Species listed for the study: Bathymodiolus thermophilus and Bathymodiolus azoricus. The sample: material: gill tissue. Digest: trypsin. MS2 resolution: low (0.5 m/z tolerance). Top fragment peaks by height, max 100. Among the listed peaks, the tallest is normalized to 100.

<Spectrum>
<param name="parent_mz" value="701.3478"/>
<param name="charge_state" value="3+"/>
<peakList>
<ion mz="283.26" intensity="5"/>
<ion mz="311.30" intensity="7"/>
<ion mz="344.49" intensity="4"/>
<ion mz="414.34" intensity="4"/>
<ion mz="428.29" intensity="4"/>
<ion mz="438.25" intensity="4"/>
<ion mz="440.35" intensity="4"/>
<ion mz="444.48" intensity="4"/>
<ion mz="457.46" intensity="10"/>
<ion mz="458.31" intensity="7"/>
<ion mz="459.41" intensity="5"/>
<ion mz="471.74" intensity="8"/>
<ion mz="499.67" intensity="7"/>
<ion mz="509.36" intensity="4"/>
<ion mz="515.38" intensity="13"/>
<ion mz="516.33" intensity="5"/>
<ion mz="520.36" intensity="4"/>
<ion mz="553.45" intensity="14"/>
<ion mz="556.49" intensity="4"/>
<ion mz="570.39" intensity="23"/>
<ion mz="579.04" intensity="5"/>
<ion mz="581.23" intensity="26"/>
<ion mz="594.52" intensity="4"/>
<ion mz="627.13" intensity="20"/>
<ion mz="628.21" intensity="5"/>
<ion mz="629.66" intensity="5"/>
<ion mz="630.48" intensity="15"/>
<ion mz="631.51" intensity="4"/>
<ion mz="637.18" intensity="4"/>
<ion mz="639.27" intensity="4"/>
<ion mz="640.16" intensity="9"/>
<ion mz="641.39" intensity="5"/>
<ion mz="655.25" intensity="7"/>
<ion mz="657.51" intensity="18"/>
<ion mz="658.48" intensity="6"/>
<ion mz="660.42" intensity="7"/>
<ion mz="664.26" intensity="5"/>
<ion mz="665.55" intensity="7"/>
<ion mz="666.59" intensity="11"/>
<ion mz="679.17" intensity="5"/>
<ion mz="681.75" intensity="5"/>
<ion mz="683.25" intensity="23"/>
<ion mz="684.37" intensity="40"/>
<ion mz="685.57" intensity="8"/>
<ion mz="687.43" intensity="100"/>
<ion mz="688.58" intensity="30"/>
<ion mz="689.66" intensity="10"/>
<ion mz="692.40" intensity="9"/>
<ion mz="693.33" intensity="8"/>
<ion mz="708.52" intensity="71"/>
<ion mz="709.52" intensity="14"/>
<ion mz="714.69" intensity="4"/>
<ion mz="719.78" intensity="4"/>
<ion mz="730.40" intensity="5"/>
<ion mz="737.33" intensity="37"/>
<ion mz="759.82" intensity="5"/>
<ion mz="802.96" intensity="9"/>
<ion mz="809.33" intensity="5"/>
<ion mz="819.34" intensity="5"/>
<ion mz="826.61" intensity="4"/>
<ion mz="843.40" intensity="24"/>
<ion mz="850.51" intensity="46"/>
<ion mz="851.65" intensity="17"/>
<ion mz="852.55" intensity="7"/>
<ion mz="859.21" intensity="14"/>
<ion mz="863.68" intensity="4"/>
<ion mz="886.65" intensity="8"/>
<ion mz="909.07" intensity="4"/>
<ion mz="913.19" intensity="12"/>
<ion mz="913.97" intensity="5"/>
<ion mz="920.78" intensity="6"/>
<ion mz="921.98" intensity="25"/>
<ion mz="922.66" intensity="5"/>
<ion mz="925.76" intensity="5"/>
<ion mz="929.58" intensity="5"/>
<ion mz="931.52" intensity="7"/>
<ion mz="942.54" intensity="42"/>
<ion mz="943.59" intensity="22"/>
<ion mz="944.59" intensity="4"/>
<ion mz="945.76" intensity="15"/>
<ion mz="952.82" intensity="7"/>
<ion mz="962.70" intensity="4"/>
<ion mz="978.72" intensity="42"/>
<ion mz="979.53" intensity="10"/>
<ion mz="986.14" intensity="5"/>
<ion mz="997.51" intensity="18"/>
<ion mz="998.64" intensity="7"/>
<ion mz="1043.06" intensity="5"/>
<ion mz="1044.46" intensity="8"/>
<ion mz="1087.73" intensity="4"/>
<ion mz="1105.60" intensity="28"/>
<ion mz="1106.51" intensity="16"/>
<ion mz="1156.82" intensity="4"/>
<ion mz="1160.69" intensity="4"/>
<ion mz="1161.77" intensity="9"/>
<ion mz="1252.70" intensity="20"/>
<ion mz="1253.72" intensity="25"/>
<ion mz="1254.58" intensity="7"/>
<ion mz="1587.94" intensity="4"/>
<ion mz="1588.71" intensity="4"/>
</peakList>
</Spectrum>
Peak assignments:
| m/z | ion |
|---|---|
| 687.43 | y7 |
| 708.52 | b12++ |
| 850.51 | y8 |
| 978.72 | b18++ |
| 942.54 | b9 |
| 737.33 | b13++ |
| 688.58 | y7 isotope |
| 1105.60 | b10 |
| 581.23 | y10++ |
| 921.98 | b17++ |
| 943.59 | b9 isotope |
| 627.13 | b11++ |
| 1252.70 | b11 |
| 997.51 | y9 |
| 851.65 | y8 isotope |
| 1106.51 | b10 isotope |
| 945.76 | y17++ |
| 630.48 | y6 or y11++ |
| 553.45 | b10++ |
| 515.38 | y5 |
| 913.19 | b17-H2O++ |
| 886.65 | b16++ |
| 471.74 | b9++ |
| 998.64 | y9 isotope |
| 730.40 | b7 |
| 516.33 | y5 isotope |
| 1160.69 | y10 |
Best hit: VLDDGTELVYFYGDPSALK
ID confidence: 99%
Modified residues: none | Chemical formula: C97H144N20O32 | Share of listed intensity explained: 55% | Bonds covered: 11 of 18 | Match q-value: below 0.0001 | Measured neutral mass: 2101.022 Da | Residues the ladder does not order: V1-L2, D3-E7, L8-V9, P15-S16